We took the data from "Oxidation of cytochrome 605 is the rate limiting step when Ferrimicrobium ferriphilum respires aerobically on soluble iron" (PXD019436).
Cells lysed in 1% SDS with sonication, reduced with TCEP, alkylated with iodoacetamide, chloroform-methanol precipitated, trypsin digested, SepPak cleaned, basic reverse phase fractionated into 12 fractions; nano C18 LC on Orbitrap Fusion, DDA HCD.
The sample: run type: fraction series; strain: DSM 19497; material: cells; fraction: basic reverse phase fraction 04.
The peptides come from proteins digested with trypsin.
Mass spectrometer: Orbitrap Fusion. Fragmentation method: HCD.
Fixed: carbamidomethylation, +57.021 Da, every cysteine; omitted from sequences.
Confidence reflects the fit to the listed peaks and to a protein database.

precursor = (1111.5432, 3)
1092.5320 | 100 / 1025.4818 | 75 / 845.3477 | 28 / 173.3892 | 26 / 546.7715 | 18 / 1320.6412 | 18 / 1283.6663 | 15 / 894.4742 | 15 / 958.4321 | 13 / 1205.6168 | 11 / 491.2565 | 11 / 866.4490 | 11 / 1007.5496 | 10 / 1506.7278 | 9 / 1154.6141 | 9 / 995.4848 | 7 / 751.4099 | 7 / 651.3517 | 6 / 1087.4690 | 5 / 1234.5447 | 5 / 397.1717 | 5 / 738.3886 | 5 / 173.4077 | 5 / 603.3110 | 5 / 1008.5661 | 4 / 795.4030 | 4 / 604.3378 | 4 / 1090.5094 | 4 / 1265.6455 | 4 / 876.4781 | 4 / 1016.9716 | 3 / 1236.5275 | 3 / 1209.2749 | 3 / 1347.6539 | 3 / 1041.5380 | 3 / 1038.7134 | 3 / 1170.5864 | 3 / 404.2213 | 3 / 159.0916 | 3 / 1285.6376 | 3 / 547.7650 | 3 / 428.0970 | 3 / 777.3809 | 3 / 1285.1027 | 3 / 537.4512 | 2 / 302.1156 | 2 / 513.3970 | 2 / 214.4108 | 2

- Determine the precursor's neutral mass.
  A neutral mass of 3331.608 Da follows from (m/z − 1.00728) × 3.

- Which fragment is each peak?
  404.2213 = y3 | 491.2565 = y4 | 604.3378 = y5 | 751.4099 = y6 | 866.4490 = y7 | 995.4848 = y8 | 1092.5320 = y9 | 546.7715 = y9++ | 1205.6168 = y10 | 603.3110 = y10++ | 1320.6412 = y11 | 1506.7278 = y12 | 1025.4818 = y17++ | 651.3517 = b6 | 738.3886 = b7 | 795.4030 = b8 | 894.4742 = b9 | 1007.5496 = b10 | 1154.6141 = b11 | 1283.6663 = b12 | 1016.9716 = y17-NH3++ | 777.3809 = b8-H2O | 1265.6455 = b12-H2O | 302.1156 = internal WD | 397.1717 = internal PPSD | 159.0916 = W immonium

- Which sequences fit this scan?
  1) AGYVFLSGVLFEPPSDFWDLPEDFISTQR (firm, 99%)

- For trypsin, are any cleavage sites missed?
  The peptide contains none.

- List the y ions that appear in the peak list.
  y3, y4, y5, y6, y7, y8, y9, y10, y11, y12 and y17.